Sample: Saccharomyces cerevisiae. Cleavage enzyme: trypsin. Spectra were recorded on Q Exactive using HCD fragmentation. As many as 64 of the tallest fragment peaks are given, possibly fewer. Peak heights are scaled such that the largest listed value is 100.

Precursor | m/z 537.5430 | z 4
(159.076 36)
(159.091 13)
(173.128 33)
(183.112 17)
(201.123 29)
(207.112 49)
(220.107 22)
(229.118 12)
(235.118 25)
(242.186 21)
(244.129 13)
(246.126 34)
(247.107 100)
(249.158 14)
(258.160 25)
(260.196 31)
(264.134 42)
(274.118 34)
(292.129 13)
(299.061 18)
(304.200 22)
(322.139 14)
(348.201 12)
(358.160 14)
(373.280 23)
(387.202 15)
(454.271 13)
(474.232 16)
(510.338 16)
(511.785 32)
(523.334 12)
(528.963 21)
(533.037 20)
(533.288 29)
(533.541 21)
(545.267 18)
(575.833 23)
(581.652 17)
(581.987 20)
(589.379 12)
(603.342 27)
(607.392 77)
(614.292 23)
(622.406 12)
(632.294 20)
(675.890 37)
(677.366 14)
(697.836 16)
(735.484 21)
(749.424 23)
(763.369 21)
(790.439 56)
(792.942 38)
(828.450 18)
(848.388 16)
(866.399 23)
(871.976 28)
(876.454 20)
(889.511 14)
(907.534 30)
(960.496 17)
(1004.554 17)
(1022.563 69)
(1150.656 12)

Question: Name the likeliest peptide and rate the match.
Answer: QYLSASFSLKN(+0.98)GDKPHLLK
Confidence in the match: 99%

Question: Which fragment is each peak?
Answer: int(SA) = 159.08 | int(LS-CO) = 173.13 | int(LS-H2O) = 183.11 | int(LS) = 201.12 | int(PH) = 235.12 | y2-H2O = 242.19 | int(KN(+0.98)) = 244.13 | y2 = 260.20 | a2 = 264.13 | b2-H2O = 274.12 | b2 = 292.13 | y5^2 = 304.20 | int(SFS) = 322.14 | int(PHL) = 348.20 | y3 = 373.28 | b3-H2O = 387.20 | y8^2 = 454.27 | b4-H2O = 474.23 | y4 = 510.34 | y9^2 = 511.79 | y14^3 = 528.96 | parent-H2O^4 = 533.04 | parent-NH3^4 = 533.29 | parent-NH3^4+i = 533.54 | b5-H2O = 545.27 | y10^2 = 575.83 | y16^3 = 581.65 | y16^3+i = 581.99 | y5 = 607.39 | y12^2 = 675.89 | b13-H2O^2 = 697.84 | y6 = 735.48 | y13^2 = 749.42 | y14^2 = 792.94 | b8-H2O = 866.40 | y16^2 = 871.98 | y8 = 907.53 | y9-H2O = 1004.55 | y9 = 1022.56 | y10 = 1150.66

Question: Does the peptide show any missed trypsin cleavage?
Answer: Uncut after K10; total 1.